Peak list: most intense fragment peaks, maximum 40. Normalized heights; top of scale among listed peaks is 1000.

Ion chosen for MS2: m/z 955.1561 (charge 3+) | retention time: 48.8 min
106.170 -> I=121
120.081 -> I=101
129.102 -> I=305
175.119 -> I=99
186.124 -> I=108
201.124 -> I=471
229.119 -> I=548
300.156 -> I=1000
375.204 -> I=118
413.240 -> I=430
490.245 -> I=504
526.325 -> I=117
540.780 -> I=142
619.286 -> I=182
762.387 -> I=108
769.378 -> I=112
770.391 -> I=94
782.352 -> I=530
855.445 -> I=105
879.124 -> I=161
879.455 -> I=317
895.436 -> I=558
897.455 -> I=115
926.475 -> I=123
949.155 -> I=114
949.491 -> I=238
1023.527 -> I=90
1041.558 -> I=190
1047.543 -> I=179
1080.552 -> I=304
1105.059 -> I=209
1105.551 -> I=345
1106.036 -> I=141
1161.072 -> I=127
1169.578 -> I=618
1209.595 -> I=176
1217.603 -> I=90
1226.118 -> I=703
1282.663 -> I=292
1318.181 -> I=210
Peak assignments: {"175.12": "y(1)", "186.12": "int GK", "201.12": "a(2)", "229.12": "b(2)", "300.16": "b(3)", "413.24": "b(4)", "490.25": "y(4)", "526.33": "b(5)", "540.78": "y(9)^2+", "619.29": "y(5)", "762.39": "y(14)^2+", "770.39": "b(7)", "782.35": "y(6)", "855.45": "y(23)^3+", "879.12": "y(24)^3+", "879.46": "y(24)^3+ isotope", "895.44": "y(7)", "926.48": "y(17)^2+", "949.16": "precursor-H2O^3+", "949.49": "precursor-H2O^3+ isotope", "1023.53": "y(8)", "1041.56": "b(20)^2+", "1047.54": "y(19)^2+", "1080.55": "y(9)", "1105.06": "y(20)^2+", "1105.55": "y(20)^2+ isotope", "1169.58": "y(21)^2+", "1209.60": "y(10)", "1217.60": "y(22)-NH3^2+", "1226.12": "y(22)^2+", "1282.66": "y(23)^2+", "1318.18": "y(24)^2+"}
Match: DLALLEDLERTAGGSLEGKLYEPMSR
Confidence: 99%
Mods: none
Formula: C123H203N33O43S
Calculated mass: 2862.4433 Da
Precursor error: +1.1 ppm
Bonds covered: 16 of 25
Organism: Akkermansia muciniphila
Observed mass: 2862.446 Da
Order taken from the database: D1-L2, L8-E9, R10-A12, G13-L16, P23-S25

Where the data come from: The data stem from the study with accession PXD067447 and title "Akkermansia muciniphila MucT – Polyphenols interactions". Sample source (organism): Akkermansia muciniphila ATCC BAA-835. Sample conditions: strain: MucT (ATCC BAA-835); material: cells; medium: basal medium; treatment: vehicle control; time: 12 h. Proteins were digested with trypsin. Note that the data were acquired on Orbitrap Exploris 480 with HCD fragmentation.